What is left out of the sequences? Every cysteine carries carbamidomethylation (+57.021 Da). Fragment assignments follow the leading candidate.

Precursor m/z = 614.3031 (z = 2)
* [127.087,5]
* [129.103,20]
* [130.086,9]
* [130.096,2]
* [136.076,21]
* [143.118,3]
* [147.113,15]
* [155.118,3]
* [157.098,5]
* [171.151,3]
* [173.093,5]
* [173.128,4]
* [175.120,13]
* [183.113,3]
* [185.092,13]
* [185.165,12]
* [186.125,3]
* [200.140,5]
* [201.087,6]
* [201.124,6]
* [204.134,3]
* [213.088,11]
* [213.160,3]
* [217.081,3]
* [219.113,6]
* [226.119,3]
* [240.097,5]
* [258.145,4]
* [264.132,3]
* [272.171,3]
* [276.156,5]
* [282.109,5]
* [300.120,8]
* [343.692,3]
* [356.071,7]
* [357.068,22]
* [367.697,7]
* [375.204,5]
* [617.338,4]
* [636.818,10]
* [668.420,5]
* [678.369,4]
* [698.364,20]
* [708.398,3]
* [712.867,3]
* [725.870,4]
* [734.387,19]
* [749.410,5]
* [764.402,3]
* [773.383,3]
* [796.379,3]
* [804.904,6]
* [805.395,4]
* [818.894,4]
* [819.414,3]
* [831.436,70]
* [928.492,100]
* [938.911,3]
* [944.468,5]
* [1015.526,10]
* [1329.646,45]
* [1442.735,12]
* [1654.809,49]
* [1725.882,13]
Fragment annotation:
immonium Y: 136.076
int. AE-CO: 173.093
y1: 175.120
a2: 185.092
int. AE: 201.087
b2: 213.088
b3-H2O: 282.109
b3: 300.120
y6 2+: 367.697
y6: 734.387
y7: 831.436
y8: 928.492
y9: 1015.526
Peptide candidates: {"DPSPPPAEYVR": "very high, 98%"}
Calculated monoisotopic mass: 1226.5932 Da; Precursor mass error: -1.2 ppm; Share of listed intensity explained: 43%; Observed mass: 1226.592 Da; Residues whose order the peaks leave open: D1-P2, P6-V10

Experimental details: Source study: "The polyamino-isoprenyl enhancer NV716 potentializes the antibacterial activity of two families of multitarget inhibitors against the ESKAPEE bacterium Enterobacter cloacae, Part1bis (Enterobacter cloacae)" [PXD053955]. The sample was prepared from Enterobacter cloacae. The sample: strain: ATCC 23355; material: cell lysate; extract: streptavidin enrichment of click-labelled proteins. Peptides were produced with trypsin as the protease. Analysis was carried out on Q Exactive Plus. Where isotope peaks gave a fragment's charge, it was converted to its singly charged m/z.